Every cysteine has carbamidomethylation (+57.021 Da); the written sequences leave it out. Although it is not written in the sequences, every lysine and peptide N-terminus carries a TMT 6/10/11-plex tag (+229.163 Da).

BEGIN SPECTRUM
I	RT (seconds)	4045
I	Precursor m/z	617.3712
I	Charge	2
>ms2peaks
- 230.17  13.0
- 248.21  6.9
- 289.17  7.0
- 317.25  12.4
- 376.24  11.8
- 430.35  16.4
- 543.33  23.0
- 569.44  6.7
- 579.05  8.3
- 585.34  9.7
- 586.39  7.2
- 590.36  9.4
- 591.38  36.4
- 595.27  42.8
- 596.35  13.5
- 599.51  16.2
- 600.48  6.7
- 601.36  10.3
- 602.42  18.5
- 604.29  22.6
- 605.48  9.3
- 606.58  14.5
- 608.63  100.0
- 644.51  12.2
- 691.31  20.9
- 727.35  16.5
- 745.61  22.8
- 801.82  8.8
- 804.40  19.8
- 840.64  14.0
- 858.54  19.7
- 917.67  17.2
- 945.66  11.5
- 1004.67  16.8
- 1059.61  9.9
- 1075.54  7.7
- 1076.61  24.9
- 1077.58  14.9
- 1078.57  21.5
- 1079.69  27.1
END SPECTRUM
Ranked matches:
1. SLLTTLSNR (confidence 99%)
Mods: only the fixed ones
Theoretical neutral mass: 1232.7291 Da
Precursor error: -1.0 ppm
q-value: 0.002
From protein: Vitamin D-binding protein (GC, P02774)
Peak annotations:
317.25 → b1
376.24 → y3
430.35 → b2
543.33 → b3
590.36 → y5
608.63 → prec-18(2+)
644.51 → b4
691.31 → y6
745.61 → b5
804.40 → y7
840.64 → b6-18
858.54 → b6
917.67 → y8
945.66 → b7
1059.61 → b8

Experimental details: The analysed material came from Homo sapiens. Sample details: material: bronchoalveolar lavage fluid supernatant; mixed groups: active TB pretreatment and end of treatment in one TMT set; extract: albumin and IgG depleted, C18 StageTip fractionated peptides; fraction: fraction 9. The peptides come from proteins digested with trypsin. Mass spectrometer: Orbitrap Fusion Lumos. Fragmentation method: CID. Fragments were measured at unit resolution, so match them within 0.5 m/z.